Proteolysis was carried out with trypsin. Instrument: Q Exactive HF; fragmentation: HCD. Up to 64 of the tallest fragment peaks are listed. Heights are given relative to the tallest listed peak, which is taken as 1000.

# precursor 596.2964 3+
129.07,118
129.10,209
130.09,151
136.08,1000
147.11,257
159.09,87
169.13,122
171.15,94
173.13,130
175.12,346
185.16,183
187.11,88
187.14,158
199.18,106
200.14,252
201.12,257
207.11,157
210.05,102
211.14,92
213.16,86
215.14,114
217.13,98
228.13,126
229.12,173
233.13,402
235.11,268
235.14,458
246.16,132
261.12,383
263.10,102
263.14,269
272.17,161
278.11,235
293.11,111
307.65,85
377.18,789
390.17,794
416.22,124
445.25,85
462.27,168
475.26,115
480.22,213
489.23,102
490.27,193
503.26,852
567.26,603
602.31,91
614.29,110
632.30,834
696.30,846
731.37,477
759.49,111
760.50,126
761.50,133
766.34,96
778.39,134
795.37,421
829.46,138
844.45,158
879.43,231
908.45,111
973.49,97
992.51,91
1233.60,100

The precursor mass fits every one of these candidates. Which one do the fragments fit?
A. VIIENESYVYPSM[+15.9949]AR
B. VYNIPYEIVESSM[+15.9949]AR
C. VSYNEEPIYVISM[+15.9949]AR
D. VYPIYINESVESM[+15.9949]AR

Answer: B (VYNIPYEIVESSM[+15.9949]AR). Matched fragment ions of the b and y series: 4 for A, 12 for B, 4 for C and 6 for D.

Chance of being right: 99%
Interpreted peaks:
- imm(Y), 136.08
- y5-CH4SO, 503.26
- y6, 696.30
- y6-CH4SO, 632.30
- PYE internal, 390.17
- b3, 377.18
- y5, 567.26
- y7-CH4SO, 731.37
- a2, 235.14
- y7, 795.37
- y1, 175.12
- b2, 263.14
- b7, 879.43
- y4, 480.22
- b4, 490.27
- a4, 462.27
- y2, 246.16
- y4-CH4SO, 416.22
- y8, 908.45
- y9-CH4SO, 973.49
- b8, 992.51